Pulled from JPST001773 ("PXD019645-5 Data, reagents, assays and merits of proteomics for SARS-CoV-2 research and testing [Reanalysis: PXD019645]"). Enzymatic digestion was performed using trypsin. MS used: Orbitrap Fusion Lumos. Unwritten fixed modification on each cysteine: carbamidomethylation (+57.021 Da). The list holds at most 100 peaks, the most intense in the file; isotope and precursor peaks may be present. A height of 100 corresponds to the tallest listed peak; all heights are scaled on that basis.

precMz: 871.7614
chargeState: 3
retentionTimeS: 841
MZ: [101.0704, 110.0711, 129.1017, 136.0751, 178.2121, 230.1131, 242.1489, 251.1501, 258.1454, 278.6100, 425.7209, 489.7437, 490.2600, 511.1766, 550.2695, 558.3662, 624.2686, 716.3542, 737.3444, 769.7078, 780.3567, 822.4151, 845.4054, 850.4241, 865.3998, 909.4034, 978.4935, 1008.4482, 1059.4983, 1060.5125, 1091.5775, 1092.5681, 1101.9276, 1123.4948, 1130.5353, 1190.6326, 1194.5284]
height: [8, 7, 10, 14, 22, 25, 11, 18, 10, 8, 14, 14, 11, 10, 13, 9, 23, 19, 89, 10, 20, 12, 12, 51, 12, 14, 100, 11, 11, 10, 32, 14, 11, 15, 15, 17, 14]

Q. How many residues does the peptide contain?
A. Residue count: 22.

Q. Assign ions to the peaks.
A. 550.2695 (y4) | 780.3567 (y6) | 909.4034 (y7) | 1008.4482 (y8) | 1123.4948 (y9) | 1194.5284 (y10) | 251.1501 (b2) | 624.2686 (b5) | 737.3444 (b6) | 850.4241 (b7) | 425.7209 (b7^2) | 978.4935 (b8) | 489.7437 (b8^2) | 1091.5775 (b9) | 1190.6326 (b10) | 129.1017 (y1-H2O) | 258.1454 (y2-NH3) | 716.3542 (y6-CH4SO) | 845.4054 (y7-CH4SO) | 1059.4983 (y9-CH4SO) | 1130.5353 (y10-CH4SO) | 230.1131 (internal TQ) | 242.1489 (internal LQ) | 511.1766 (internal HEDE) | 101.0704 (imm(Q)) | 110.0711 (imm(H))

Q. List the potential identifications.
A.
1. LHEDELLQLVTQADVETEM[Oxidation]QQK [very high, 99%]